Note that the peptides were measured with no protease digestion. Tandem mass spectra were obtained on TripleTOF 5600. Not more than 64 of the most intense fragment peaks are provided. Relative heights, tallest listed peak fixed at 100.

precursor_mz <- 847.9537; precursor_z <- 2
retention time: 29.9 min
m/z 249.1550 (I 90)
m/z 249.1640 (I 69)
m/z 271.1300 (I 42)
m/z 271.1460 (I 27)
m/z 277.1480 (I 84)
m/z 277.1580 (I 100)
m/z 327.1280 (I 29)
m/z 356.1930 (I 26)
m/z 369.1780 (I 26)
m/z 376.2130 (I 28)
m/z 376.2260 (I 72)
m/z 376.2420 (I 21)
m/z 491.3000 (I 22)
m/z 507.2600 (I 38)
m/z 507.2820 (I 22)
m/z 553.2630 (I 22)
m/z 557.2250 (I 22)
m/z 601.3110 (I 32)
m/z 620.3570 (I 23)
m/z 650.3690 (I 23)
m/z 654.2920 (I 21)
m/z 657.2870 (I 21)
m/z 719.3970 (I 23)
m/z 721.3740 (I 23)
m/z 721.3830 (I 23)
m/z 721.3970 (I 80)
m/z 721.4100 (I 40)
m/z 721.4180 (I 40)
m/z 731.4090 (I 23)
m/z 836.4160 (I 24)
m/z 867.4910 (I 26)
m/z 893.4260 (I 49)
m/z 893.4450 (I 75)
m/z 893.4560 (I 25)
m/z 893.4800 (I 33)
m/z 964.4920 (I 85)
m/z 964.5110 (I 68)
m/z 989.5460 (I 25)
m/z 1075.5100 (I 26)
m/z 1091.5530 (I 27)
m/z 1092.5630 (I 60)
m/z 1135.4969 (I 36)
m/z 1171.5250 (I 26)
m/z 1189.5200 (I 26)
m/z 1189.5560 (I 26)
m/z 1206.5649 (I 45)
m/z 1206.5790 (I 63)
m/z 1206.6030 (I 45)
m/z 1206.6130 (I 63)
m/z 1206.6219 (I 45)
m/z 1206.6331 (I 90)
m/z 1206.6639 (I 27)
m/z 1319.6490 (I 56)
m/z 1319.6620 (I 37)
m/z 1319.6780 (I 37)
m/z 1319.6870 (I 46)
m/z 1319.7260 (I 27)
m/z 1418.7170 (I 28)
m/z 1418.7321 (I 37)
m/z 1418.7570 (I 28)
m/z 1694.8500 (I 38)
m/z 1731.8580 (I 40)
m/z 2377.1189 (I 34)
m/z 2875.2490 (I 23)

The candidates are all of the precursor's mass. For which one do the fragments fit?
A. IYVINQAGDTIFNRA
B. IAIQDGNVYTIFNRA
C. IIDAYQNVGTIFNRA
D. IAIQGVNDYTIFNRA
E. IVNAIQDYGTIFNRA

Candidate A. Matching the b and y ions to the spectrum gives 14 for A, 4 for B, 4 for C, 4 for D and 4 for E.

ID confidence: 0.99
Ions assigned:
b2 277.16
y9 964.49
y6 721.40
y8 893.45
b3 376.23
a2 249.16
y11 1206.58
y10 1092.56
y4 507.26
y12 1319.68
y13 1418.73
y11-NH3 1189.56
internal INQ 356.19
b10 1075.51
y7 836.42
b6 731.41
y5 620.36